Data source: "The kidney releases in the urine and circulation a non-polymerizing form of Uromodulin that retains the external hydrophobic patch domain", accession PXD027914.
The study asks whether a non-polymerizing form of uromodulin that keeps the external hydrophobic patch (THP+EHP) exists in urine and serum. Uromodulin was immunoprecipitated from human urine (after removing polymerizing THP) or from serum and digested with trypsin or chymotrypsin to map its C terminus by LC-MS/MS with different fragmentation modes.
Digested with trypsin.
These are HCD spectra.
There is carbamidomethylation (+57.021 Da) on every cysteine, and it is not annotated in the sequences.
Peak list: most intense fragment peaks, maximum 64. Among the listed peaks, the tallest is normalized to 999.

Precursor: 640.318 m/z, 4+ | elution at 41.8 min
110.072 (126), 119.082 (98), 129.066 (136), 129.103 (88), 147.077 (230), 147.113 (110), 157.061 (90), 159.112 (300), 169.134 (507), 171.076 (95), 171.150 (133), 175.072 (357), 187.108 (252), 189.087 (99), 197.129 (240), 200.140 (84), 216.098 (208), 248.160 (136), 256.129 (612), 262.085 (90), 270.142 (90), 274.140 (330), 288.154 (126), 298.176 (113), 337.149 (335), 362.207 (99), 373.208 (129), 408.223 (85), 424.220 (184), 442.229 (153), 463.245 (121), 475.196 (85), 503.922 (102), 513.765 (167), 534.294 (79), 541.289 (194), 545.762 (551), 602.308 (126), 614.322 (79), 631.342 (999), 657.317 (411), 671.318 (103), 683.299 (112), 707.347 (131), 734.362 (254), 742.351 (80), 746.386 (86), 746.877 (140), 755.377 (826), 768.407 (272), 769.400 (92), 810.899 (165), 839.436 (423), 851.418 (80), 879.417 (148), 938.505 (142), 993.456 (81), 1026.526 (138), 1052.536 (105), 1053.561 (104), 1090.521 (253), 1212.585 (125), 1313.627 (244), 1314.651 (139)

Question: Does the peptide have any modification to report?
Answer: The answer is no.

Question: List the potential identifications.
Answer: SSVVSVTSSSQPVTCNVAHPATNTK
Probability correct: 0.99

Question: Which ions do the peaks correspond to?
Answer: y1 147.113; y2 248.160; y3 362.207; y5 534.294; y6 631.342; y7 768.407; y8 839.436; y9 938.505; y11 1212.585; y12 1313.627; y12²⁺ 657.317; y14²⁺ 755.377; y14³⁺ 503.922; b2 175.072; b3 274.140; b4 373.208; y1-H2O 129.103; y6-NH3 614.322; y15-NH3²⁺ 810.899; b2-H2O 157.061; b3-H2O 256.129; b5-H2O 442.229; b22-NH3²⁺ 1090.521; a2 147.077; SV-CO internal 159.112; PV-CO internal 169.134; TS-H2O internal 171.076; SV internal 187.108; TS internal 189.087; PV internal 197.129; SQ internal 216.098; TC internal 262.085; PAT internal 270.142; SVT internal 288.154; PVT internal 298.176; VTCN internal 475.196; PVTCNV internal 671.318; Imm-H 110.072

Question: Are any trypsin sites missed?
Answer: No missed sites.